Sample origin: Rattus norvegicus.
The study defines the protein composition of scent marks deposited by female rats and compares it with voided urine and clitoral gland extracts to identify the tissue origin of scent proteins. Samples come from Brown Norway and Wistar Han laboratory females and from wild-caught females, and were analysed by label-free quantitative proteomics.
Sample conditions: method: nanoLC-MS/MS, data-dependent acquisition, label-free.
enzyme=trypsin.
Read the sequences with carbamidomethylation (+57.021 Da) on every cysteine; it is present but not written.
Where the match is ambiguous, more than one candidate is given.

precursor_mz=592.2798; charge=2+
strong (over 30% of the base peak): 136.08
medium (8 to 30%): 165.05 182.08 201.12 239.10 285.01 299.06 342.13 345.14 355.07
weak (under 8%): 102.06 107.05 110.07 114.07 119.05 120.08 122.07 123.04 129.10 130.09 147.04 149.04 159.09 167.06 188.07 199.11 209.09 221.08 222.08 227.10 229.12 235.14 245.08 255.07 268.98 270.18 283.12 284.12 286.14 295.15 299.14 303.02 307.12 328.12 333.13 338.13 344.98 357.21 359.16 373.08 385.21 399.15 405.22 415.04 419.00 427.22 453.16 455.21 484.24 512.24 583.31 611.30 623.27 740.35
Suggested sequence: VEPEDLGVYY [0.75]; alternatively something else [0.25]
Identified fragments: 182.08 is y1, 345.14 is y2, 229.12 is b2, 455.21 is b4, 740.35 is b7, 201.12 is a2, 427.22 is a4, 270.18 is int LGV, 286.14 is int DLG, 342.13 is int PED, 385.21 is int DLGV, 512.24 is int PEDLG, 611.30 is int PEDLGV, 102.06 is imm E, 136.08 is imm Y